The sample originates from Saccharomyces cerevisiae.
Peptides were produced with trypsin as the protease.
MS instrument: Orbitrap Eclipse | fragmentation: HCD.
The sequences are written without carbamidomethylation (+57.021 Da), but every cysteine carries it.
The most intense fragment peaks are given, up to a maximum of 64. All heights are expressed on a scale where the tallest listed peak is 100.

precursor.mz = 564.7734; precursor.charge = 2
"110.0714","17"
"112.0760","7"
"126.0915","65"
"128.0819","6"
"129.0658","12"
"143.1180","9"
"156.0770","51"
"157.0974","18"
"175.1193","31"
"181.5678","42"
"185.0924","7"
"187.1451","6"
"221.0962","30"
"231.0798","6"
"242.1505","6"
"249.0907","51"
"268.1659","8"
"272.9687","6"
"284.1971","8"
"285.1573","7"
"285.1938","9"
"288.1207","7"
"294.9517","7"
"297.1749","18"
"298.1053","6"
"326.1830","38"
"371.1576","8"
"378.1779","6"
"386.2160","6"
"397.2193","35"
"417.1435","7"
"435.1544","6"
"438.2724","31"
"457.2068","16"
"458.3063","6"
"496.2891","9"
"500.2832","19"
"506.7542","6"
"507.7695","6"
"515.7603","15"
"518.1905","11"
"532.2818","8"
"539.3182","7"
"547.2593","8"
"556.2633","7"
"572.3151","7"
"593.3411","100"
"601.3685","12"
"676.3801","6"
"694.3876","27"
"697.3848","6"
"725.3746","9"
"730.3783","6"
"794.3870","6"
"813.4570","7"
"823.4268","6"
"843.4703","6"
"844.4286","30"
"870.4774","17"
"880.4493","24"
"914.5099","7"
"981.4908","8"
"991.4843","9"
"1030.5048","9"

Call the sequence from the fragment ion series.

For the precursor at m/z 564.7734 in charge state 2+, the neutral mass is 1127.532 Da.

y fragments, read from the C-terminus, starting with one water and one proton (19.018):
y1 156.0770: +137.0592 = H
y? 326.1830: +170.1060 = a mass that would fit A + V, or G + L/I
y? 397.2193: +71.0363 = A
y? 496.2891: +99.0698 = V
y? 593.3411: +97.0520 = P
y? 694.3876: +101.0465 = T
y? 823.4268: +129.0392 = E
y? 880.4493: +57.0225 = G
y? 981.4908: +101.0415 = T
Going from the last y ion to the whole peptide (MH+): 147.05 = M(+15.99)

b fragments, read from the N-terminus, starting with one proton (1.007):
b2 249.0907: +248.0834 = a mass that would fit M(+15.99) + T
b? 435.1544: +186.0637 = a mass that would fit W, or A + D, or E + G

These steps get as far as M(ox)TGETPVA[170.1060 Da]H, leaving the gaps open.

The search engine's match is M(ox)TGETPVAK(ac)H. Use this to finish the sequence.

K(ac) accounts for the 170.1060 gap (calc. 170.106).
The peptide's calculated mass is 1127.528 Da.

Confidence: 99%
What each peak is: 110.0714 is imm(H), 126.0915 is imm(K(ac)-NH3), 143.1180 is imm(K(ac)), 156.0770 is y1, 185.0924 is b2-CH4SO, 221.0962 is a2, 231.0798 is b2-H2O, 242.1505 is AK(ac) internal, 249.0907 is b2, 268.1659 is PVA internal, 288.1207 is TGE internal, 297.1749 is y5++, 326.1830 is y2, 371.1576 is b4-CH4SO, 397.2193 is y3, 417.1435 is b4-H2O, 435.1544 is b4, 438.2724 is PVAK(ac) internal, 496.2891 is y4, 518.1905 is b5-H2O, 556.2633 is p-NH3++, 593.3411 is y5, 676.3801 is y6-H2O, 694.3876 is y6, 823.4268 is y7, 880.4493 is y8, 981.4908 is y9